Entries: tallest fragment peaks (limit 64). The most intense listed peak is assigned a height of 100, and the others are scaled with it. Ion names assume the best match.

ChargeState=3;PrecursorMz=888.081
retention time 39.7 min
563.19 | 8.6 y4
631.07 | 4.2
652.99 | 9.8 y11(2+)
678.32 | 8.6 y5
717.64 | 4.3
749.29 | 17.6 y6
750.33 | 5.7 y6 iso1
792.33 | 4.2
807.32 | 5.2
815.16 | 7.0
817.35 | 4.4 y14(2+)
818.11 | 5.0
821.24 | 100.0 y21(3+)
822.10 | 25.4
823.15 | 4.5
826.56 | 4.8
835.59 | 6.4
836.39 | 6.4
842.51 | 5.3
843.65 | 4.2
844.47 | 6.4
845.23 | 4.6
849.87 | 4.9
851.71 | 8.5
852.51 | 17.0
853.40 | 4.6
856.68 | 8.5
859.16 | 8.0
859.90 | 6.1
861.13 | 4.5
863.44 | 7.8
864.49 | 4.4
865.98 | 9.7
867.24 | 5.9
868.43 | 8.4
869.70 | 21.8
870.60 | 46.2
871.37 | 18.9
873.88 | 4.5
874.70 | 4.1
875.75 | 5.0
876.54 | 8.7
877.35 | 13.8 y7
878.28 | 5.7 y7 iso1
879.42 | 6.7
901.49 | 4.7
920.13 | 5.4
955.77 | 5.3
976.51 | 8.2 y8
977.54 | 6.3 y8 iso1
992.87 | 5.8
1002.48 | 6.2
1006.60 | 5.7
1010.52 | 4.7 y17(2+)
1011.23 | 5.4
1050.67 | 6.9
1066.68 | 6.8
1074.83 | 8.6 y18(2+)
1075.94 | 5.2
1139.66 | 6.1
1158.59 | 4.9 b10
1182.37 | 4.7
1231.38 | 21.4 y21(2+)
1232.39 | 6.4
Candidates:
  SNPSEQEEKEAESQLVKADEMQR [secure]
PTMs: none
Chemical formula: C107H176N32O45S
Calculated monoisotopic mass: 2661.2188 Da
Matched intensity: 37%
Cleavages seen: 11 of 22
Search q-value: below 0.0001
From protein: DnaJ homolog subfamily C member 3 (Dnajc3, Q91YW3)
Protein positions: 134-156

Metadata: The sample originates from Mus musculus. The digest was prepared with trypsin. Tandem mass spectra were obtained on Orbitrap Fusion ETD. Expect fragment mass errors of up to 0.5 m/z.